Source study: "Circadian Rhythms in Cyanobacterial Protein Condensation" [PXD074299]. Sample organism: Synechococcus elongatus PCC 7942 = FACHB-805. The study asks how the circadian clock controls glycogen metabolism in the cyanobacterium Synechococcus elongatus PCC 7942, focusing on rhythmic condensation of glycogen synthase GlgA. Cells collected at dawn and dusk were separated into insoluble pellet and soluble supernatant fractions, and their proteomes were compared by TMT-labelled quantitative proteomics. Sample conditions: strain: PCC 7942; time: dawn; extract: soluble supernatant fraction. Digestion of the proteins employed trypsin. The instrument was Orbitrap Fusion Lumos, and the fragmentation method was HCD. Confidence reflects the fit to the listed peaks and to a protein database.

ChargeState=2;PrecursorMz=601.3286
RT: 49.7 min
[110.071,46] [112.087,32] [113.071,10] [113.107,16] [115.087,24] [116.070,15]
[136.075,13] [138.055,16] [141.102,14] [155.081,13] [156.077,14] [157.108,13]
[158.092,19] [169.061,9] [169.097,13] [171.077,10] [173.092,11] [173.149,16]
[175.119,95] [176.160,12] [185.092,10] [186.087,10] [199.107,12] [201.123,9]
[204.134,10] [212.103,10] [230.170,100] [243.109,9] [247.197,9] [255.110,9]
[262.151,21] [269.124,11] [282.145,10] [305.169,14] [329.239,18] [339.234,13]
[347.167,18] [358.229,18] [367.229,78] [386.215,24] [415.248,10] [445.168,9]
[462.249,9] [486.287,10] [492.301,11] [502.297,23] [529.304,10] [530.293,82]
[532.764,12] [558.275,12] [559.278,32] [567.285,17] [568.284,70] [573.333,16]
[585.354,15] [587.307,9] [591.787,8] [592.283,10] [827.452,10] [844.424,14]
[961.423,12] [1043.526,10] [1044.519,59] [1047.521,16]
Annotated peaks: imm. R-17 = 112.087; y1-18 = 157.108; y1-17 = 158.092; y1 = 175.119; tag ion = 230.170; b1 = 358.229; b2 = 486.287; b3 = 585.354; b5 = 827.452; y7 = 844.424
Candidate sequences:
1. [TMT6plex]-QQVNQAER	probable
PTMs: a TMT 6/10/11-plex tag on the N-terminus | Elemental formula: C46[13C]4H85N16[15N]O17 | Theoretical neutral mass: 1200.6414 Da | Error: +1.0 ppm | Backbone bonds with an ion: 5 of 7 | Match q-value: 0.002 | Protein match: Chaperone protein ClpB 2 (clpB2, O34209)